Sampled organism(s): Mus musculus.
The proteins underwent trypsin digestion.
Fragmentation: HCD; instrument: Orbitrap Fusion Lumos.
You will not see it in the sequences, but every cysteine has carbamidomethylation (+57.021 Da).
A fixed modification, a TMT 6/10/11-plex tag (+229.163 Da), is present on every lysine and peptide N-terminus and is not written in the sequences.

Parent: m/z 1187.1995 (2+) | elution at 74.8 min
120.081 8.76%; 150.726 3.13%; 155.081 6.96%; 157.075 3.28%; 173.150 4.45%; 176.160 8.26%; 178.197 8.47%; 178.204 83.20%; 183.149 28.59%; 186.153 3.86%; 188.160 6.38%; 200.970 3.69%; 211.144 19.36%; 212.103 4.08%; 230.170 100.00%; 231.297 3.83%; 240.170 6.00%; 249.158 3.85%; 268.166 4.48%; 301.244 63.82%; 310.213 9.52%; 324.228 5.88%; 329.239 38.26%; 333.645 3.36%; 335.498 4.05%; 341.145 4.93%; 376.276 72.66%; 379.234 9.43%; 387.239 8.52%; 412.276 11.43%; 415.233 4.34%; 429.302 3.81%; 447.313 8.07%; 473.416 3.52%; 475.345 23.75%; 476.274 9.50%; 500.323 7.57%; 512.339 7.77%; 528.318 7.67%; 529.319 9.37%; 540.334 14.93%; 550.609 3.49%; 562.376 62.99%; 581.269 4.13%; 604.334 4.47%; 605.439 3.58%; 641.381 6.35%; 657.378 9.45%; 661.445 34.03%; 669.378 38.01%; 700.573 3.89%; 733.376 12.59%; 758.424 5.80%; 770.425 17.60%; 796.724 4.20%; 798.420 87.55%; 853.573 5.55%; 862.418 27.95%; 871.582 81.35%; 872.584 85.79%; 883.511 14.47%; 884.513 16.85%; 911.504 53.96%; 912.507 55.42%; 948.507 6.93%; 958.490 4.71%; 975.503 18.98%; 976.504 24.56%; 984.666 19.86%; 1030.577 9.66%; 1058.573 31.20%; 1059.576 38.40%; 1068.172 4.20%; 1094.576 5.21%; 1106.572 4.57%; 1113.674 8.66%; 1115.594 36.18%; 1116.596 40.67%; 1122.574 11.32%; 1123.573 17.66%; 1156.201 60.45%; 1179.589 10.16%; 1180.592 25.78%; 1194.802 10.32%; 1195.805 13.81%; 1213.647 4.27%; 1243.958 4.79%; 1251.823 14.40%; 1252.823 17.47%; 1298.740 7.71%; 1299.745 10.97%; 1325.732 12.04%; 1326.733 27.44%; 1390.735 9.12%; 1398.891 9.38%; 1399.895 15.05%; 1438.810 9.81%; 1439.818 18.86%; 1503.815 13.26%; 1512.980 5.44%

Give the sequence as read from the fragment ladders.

The neutral mass is 2372.384 Da for the 2+ precursor at m/z 1187.1995.

y-ion ladder, read starting at the C-terminus, from H2O plus a proton (19.018):
y1 376.276: +357.258 = K(+229.16)
y2 475.345: +99.069 = V
y3 562.376: +87.031 = S
y4 661.445: +99.069 = V
y6 871.582: +210.137 = possibly L/I + P
y7 984.666: +113.084 = L/I
y9 1194.802: +210.136 = possibly L/I + P
y10 1251.823: +57.021 = G
y11 1398.891: +147.068 = F
Beyond the last y ion, up to the whole peptide (MH+): 974.50 = an unresolved gap

b ladder (N-terminus first), start = proton (1.007):
b1 329.239: +328.232 = V with the terminal +229.16
b2 476.274: +147.035 = M(+15.99)
b3 604.334: +128.060 = Q
b4 733.376: +129.042 = E
b5 862.418: +129.042 = E
b6 975.503: +113.085 = L/I
b7 1122.574: +147.071 = F
b8 1179.589: +57.015 = G

Reading, N- to C-terminus: VM(+15.99)QEELFG(210.136 Da)L(210.137 Da)VSVK (unresolved stretches are given as masses). Each L may be isoleucine.

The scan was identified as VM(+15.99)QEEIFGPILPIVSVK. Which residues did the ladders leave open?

PI weighs 210.137, for the gap of 210.136.
PI weighs 210.137, for the gap of 210.137.
Calculated mass 2372.379 Da; observed 2372.384 Da.

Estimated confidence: high
What each peak is:
y1 376.28
y2 475.35
y3 562.38
y4 661.45
y6 871.58
y7 984.67
y9 1194.80
y10 1251.82
y11 1398.89
b1 329.24
b2 476.27
b3 604.33
b4 733.38
b5 862.42
b6 975.50
b7 1122.57
b8 1179.59
y6-H2O 853.57
b2-CH4SO 412.28
b3-CH4SO 540.33
b4-CH4SO 669.38
b5-CH4SO 798.42
b6-CH4SO 911.50
b7-CH4SO 1058.57
b8-CH4SO 1115.59
b10-CH4SO 1325.73
b11-CH4SO 1438.81
a1 301.24
a7 1094.58
internal-GPI 268.17
internal-PIV 310.21
internal-PIL 324.23
internal-IFGP 415.23
imm. F 120.08
intact tag 230.17
y6 M+1 872.58
b6-CH4SO M+1 912.51
b7-CH4SO M+1 1059.58
b8-CH4SO M+1 1116.60
y9 M+1 1195.81
y10 M+1 1252.82
y11 M+1 1399.90